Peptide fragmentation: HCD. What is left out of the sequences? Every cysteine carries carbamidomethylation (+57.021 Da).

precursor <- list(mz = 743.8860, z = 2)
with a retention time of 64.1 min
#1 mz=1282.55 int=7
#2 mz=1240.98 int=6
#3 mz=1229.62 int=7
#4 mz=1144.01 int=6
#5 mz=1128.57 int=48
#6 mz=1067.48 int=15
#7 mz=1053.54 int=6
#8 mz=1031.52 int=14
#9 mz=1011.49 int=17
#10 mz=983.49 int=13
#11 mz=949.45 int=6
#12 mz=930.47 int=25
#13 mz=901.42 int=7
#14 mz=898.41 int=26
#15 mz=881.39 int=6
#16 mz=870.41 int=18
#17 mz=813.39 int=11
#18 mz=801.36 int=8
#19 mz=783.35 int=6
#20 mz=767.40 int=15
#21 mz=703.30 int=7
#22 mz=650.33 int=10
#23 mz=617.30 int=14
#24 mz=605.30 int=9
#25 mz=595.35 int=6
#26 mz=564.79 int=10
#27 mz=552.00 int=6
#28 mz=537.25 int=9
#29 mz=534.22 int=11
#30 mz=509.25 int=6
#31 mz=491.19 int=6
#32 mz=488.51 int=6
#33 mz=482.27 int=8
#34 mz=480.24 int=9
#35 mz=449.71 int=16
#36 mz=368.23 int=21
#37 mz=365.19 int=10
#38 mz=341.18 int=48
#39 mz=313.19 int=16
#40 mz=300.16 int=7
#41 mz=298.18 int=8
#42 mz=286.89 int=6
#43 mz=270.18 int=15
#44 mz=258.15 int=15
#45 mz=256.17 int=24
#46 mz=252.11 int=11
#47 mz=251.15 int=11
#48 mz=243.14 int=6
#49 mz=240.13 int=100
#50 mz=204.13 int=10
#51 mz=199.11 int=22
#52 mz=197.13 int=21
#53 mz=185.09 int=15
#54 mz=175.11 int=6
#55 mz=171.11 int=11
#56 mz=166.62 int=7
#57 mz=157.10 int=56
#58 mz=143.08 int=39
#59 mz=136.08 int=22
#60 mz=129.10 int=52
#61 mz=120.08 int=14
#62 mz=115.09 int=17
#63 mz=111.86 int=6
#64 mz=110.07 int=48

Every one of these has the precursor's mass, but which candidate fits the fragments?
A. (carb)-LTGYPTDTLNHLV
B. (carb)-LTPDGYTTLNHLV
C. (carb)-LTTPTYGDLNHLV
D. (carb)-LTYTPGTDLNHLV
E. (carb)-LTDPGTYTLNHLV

Choice C ((carb)-LTTPTYGDLNHLV). Matched b and y ions stand at 6 for A, 6 for B, 11 for C, 6 for D and 6 for E.

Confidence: very high
Labelled peaks: imm. H = 110.07 | a1 = 129.10 | imm. Y = 136.08 | b1 = 157.10 | TP-CO internal = 171.11 | TP internal = 199.11 | b2-H2O = 240.13 | HL internal = 251.15 | NH internal = 252.11 | b2 = 258.15 | TTP internal = 300.16 | b3-H2O = 341.18 | LNH internal = 365.19 | y3 = 368.23 | y4 = 482.27 | PTYGD internal = 534.22 | y10++ = 564.79 | y5 = 595.35 | y7 = 767.40 | y8 = 930.47 | y9 = 1031.52 | y10 = 1128.57 | y11 = 1229.62